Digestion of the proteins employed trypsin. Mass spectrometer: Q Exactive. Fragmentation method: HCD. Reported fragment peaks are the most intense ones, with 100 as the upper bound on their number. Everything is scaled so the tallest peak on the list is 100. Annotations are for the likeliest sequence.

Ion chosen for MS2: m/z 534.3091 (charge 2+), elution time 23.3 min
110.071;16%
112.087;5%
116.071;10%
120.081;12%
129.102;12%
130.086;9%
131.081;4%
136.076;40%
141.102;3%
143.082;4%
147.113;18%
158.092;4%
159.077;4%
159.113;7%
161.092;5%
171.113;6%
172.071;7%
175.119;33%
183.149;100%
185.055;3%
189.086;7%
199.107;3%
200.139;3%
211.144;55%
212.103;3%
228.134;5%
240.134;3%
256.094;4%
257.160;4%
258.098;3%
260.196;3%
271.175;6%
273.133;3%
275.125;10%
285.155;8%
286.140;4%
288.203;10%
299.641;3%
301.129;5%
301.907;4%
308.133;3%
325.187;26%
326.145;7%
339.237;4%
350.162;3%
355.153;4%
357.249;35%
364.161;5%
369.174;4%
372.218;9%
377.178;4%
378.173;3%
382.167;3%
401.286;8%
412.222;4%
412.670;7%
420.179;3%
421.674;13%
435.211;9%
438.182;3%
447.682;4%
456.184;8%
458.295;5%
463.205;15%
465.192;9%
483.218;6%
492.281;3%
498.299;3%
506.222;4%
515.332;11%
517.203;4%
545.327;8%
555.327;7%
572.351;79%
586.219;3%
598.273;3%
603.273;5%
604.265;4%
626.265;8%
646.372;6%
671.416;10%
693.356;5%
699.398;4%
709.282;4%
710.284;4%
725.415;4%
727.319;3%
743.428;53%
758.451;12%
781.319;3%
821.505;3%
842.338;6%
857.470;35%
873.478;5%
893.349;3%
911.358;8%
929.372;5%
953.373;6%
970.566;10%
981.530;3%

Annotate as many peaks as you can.
y1	147.113
y2	260.196
y3	357.249
y4	458.295
y5	545.327
y6	646.372
y7	743.428
y7^2	372.218
y8	857.470
b2	211.144
b3	325.187
y1-H2O	129.102
y1-NH3	130.086
y3-H2O	339.237
y7-H2O	725.415
b7-H2O	693.356
a2	183.149
internal-PTS	286.140

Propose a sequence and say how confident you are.
PLNPTSTPIK, very high